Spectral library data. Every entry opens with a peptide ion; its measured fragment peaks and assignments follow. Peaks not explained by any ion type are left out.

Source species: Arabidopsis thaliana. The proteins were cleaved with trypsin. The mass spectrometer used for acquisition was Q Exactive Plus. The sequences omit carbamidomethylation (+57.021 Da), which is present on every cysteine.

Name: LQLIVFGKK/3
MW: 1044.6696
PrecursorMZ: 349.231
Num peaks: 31
101.071 4 immonium Q
120.080 68 immonium F
129.103 100 y1-H2O
130.087 18 y1-NH3
147.112 31 y1
185.164 11 int IV-CO
186.124 53 int GK
199.180 54 int LI-CO
213.160 6 int IV
214.155 17 a2
219.150 7 int VF-CO
224.138 12 b2-H2O
225.122 18 b2-NH3
227.173 18 int LI
242.150 77 b2
247.145 5 int VF
257.197 5 y2-H2O
275.208 14 y2
314.220 5 y3-H2O
332.230 39 y3
333.192 16 int FGK
337.221 7 b3-H2O
338.208 16 b3-NH3
355.234 59 b3
458.292 7 y8-NH3 2+
461.285 4 y4-H2O
468.314 8 b4
479.294 84 y4
567.380 5 b5
578.370 67 y5
691.454 18 y6
Confidence in the match: high, 99%

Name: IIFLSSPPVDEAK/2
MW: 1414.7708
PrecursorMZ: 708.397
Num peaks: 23
102.055 6 immonium E
120.080 58 immonium F
129.103 29 y1-H2O
130.087 7 y1-NH3
147.112 12 y1
199.180 93 a2
200.138 6 y2-H2O
201.122 13 y2-NH3
227.174 100 b2
233.165 33 int IF-CO
261.159 22 int IF
330.181 5 int FLS-H2O
348.191 5 int FLS
374.243 38 b3
409.205 8 int PPVD
462.217 7 y4
658.337 9 y6
737.376 6 y7-H2O
755.384 67 y7
842.420 24 y8
929.461 49 y9
1042.535 16 y10
1189.615 26 y11
Confidence in the match: high, 99%

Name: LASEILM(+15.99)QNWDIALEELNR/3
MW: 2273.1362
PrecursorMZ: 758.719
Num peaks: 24
102.055 14 immonium E
157.132 48 a2
159.091 46 immonium W
175.119 37 y1
185.128 48 b2
201.122 33 int DI-CO
215.140 37 int EI-CO
217.081 14 int SE
225.122 15 int EI-H2O
229.118 24 int DI
243.131 25 int EI
289.159 19 y2
383.190 22 b4-H2O
401.197 23 b4
402.246 28 y3
514.290 23 b5
531.289 50 y4
660.327 100 y5
773.403 79 y6
844.440 97 y7
957.524 33 y8
1016.518 15 b9
1072.573 36 y9
1317.597 22 b11
Confidence in the match: high, 99%